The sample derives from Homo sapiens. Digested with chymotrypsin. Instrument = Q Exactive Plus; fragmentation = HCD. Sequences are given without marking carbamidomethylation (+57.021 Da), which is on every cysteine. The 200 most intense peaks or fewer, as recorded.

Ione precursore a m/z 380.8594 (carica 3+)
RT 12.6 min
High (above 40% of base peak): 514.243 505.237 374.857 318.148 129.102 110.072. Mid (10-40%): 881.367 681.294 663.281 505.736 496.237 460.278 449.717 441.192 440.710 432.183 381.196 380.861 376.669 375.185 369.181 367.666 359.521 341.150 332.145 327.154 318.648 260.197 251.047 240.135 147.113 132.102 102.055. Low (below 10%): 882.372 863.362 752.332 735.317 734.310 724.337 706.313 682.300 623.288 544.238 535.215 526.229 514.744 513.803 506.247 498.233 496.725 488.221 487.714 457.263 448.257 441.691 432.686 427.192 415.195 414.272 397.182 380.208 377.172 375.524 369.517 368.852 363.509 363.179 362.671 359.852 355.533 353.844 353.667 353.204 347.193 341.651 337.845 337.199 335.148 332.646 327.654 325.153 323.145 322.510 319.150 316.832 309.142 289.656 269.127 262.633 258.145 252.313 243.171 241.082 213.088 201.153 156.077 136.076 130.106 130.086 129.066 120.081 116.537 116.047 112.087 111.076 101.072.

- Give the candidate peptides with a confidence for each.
  1) EEREHAEKL, probability 99%

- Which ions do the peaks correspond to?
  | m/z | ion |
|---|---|
| 102.055 | a1+ |
| 110.072 | imm H |
| 111.076 | imm H M+1 |
| 112.087 | imm R-NH3 |
| 132.102 | y1+ |
| 240.135 | internal EK-H2O |
| 241.082 | b2-H2O+ |
| 243.171 | y2-NH3+ |
| 258.145 | internal EK |
| 260.197 | y2+ |
| 332.145 | b5-H2O++ |
| 332.646 | b5-H2O++ M+1 |
| 337.845 | y8+++ |
| 341.150 | b5++ |
| 341.651 | b5++ M+1 |
| 367.666 | b6-H2O++ |
| 374.857 | p-H2O+++ |
| 375.185 | p-NH3+++ |
| 376.669 | b6++ |
| 377.172 | b6++ M+1 |
| 380.861 | p+++ |
| 381.196 | p+++ M+1 |
| 397.182 | b3-H2O+ |
| 415.195 | b3+ |
| 432.183 | b7-H2O++ |
| 432.686 | b7-H2O++ M+1 |
| 441.192 | b7++ |
| 441.691 | b7++ M+1 |
| 460.278 | y4+ |
| 496.237 | b8-H2O++ |
| 496.725 | b8-NH3++ |
| 505.237 | b8++ |
| 505.736 | b8++ M+1 |
| 526.229 | b4-H2O+ |
| 544.238 | b4+ |
| 663.281 | b5-H2O+ |
| 681.294 | b5+ |
| 682.300 | b5+ M+1 |
| 724.337 | a6+ |
| 734.310 | b6-H2O+ |
| 735.317 | b6-NH3+ |
| 752.332 | b6+ |
| 863.362 | b7-H2O+ |
| 881.367 | b7+ |
| 882.372 | b7+ M+1 |